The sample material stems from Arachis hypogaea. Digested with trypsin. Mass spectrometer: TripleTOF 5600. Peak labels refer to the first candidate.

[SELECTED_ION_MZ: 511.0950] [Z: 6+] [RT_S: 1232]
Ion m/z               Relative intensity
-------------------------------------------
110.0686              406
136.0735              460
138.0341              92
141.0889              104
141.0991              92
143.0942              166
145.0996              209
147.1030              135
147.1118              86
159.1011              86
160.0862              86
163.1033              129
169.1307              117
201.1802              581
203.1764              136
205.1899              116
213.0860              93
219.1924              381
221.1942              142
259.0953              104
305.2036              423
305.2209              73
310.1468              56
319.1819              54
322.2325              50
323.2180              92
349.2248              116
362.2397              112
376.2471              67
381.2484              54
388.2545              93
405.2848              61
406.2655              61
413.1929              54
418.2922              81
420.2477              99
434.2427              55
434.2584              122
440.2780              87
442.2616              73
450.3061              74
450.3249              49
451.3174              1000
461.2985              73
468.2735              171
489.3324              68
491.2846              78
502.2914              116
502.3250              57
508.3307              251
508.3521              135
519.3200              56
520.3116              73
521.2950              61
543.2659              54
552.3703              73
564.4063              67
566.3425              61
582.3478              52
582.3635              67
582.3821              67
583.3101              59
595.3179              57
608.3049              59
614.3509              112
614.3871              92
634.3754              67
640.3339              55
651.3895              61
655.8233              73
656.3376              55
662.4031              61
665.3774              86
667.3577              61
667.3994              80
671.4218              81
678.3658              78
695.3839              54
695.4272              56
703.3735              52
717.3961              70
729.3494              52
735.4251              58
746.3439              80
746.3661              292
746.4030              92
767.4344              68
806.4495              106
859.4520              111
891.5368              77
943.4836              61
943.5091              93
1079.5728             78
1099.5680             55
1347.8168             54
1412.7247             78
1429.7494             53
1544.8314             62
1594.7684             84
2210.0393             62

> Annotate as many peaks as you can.
- 451.3174: y1 +K[iTRAQ8plex]
- 582.3635: y2 +M
- 491.2846: y7++
- 406.2655: b1 +[iTRAQ8plex]-T
- 634.3754: b3 +LD
- 735.4251: b4 +T
- 806.4495: b5 +A
- 943.5091: b6 +H
- 655.8233: b9++ +HDD
- 729.3494: b10++ +F
- 1594.7684: b11 +H
- 717.3961: b4-H2O
- 110.0686: immonium H

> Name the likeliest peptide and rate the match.
[iTRAQ8plex]-TLDTAHHDDFHQPNFAGASIMK[iTRAQ8plex]
Assignment confidence: 0.99

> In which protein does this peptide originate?
Phospholipase D (plda2, Q2HWT8), residues 374 to 395; the same sequence is also encoded elsewhere (other genes: 1).

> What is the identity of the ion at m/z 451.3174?
The peak at m/z 451.3174 is assigned to y1, which represents the last residue (K), charge 1+.